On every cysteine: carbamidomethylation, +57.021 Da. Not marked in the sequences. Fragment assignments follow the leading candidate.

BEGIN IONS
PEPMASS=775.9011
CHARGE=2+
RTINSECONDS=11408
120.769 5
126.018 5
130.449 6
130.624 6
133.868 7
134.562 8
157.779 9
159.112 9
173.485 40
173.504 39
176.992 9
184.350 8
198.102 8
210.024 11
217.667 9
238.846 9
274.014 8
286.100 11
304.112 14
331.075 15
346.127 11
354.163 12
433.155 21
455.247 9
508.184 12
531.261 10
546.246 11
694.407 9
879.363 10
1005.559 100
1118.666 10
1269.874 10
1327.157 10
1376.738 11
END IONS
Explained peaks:
mz,ion
1005.56,y10
1376.74,y13
304.11,b3
433.16,b4
546.25,b5
879.36,b8
286.10,b3-H2O
346.13,int. SEE
Shortlist:
  SSEELPVDIILASVG plus a sodium ion in place of a proton (+21.982 Da), site not determined: 40%
  something unlisted: 60%

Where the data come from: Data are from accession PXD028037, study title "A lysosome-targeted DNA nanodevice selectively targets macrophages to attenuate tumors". Organism(s): Mus musculus. Cells lysed in 4% sodium deoxycholate, reduced with DTT, alkylated with iodoacetamide, trypsin digested overnight, SDC removed by TFA precipitation, desalted on Oasis HLB µElution plate; LC-MS/MS on Orbitrap Fusion Lumos. Peptides were produced with trypsin as the protease. MS/MS on Orbitrap Fusion Lumos, fragmentation by HCD.